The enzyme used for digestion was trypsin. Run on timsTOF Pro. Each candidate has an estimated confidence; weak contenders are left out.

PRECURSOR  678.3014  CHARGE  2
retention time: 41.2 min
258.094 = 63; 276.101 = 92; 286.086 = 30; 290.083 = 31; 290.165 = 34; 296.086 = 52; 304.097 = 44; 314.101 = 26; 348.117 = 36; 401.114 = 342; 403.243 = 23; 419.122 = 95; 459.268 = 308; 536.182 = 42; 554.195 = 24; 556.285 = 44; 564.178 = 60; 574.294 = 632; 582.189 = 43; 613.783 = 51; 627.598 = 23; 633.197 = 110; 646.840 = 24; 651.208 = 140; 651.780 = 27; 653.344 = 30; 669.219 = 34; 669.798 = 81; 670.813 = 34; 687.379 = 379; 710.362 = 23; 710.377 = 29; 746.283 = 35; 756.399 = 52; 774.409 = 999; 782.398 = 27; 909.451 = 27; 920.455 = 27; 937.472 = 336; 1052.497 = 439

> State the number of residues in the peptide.
Peptide length = 11 residues.

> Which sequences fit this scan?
{"EC(+71.04)DYSIDGINR": 0.99}

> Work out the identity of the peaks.
276.101 → a2+
286.086 → b2-H2O+
290.083 → int. C(+71.04)D
304.097 → b2+
401.114 → b3-H2O+
419.122 → b3+
459.268 → y4+
554.195 → a4+
556.285 → y5-H2O+
564.178 → b4-H2O+
574.294 → y5+
582.189 → b4+
613.783 → y10++
651.208 → b5-H2O+
669.219 → b5+
687.379 → y6+
756.399 → y7-H2O+
774.409 → y7+
920.455 → y8-NH3+
937.472 → y8+
1052.497 → y9+